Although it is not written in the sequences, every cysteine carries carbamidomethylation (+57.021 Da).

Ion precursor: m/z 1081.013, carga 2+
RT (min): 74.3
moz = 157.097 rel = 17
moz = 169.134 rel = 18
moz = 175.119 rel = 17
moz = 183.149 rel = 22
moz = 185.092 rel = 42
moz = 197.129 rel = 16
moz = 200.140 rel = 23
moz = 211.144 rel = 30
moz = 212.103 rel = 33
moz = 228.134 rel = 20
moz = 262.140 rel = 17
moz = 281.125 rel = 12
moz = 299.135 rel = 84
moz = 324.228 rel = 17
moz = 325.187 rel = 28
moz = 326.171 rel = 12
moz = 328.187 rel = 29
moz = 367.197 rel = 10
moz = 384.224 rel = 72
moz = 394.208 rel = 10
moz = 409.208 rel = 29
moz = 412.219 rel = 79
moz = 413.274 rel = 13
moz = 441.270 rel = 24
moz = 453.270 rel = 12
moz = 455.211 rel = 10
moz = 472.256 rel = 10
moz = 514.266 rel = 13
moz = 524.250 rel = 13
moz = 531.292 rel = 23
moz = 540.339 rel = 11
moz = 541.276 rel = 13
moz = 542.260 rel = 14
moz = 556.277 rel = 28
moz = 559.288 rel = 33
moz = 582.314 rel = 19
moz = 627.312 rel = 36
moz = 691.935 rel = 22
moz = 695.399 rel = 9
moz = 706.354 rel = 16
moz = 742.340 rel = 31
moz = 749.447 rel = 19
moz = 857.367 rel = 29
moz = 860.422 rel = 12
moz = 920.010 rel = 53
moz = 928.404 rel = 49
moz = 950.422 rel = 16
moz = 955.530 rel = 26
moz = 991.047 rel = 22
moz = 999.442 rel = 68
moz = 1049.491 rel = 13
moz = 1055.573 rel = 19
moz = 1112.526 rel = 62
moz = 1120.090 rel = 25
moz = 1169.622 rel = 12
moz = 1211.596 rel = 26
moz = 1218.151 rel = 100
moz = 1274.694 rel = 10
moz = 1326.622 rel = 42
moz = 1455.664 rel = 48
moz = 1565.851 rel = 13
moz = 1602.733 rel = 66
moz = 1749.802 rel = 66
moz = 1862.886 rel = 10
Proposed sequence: SPNIFFEDVLAADDAFFDK
Confidence: firm
PTMs: none
Calculated mass: 2160.0052 Da
Share of listed intensity explained: 67%
Cleavages seen: 16 of 18
Source protein: Acetaldehyde dehydrogenase 2 (acoD, P46368)
Residues: 267-285
Species: Cupriavidus necator
Observed mass: 2160.011 Da
Order taken from the database: S1-P2, D18-K19
Peak identities: 262.140 = y2, 409.208 = y3, 556.277 = y4, 627.312 = y5, 742.340 = y6, 857.367 = y7, 928.404 = y8, 999.442 = y9, 1112.526 = y10, 1211.596 = y11, 1326.622 = y12, 1455.664 = y13, 1602.733 = y14, 1749.802 = y15, 1862.886 = y16, 185.092 = b2, 299.135 = b3, 412.219 = b4, 559.288 = b5, 706.354 = b6, 950.422 = b8, 1049.491 = b9, 281.125 = b3-18, 394.208 = b4-18, 541.276 = b5-18, 542.260 = b5-17, 157.097 = a2, 384.224 = a4, 531.292 = a5, 200.140 = internal NI-28, 212.103 = internal PN, 228.134 = internal NI, 325.187 = internal PNI, 328.187 = internal DVL, 472.256 = internal PNIF

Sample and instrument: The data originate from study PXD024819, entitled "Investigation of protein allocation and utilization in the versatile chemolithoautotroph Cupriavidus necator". Biological source: Cupriavidus necator H16. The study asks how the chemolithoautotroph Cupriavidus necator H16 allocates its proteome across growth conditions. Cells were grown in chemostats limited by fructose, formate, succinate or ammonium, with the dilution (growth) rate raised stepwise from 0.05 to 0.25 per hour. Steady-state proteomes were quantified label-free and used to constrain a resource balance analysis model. The sample: strain: H16 (DSM 428); genome: GCA_000009285.2; material: whole cells; setting: chemostat steady state; medium: minimal medium, ammonium limitation (fructose carbon source); dilution rate: 0.20 per hour. Proteins were proteolysed with trypsin. Instrument used: Q Exactive HF. Fragmentation used: HCD.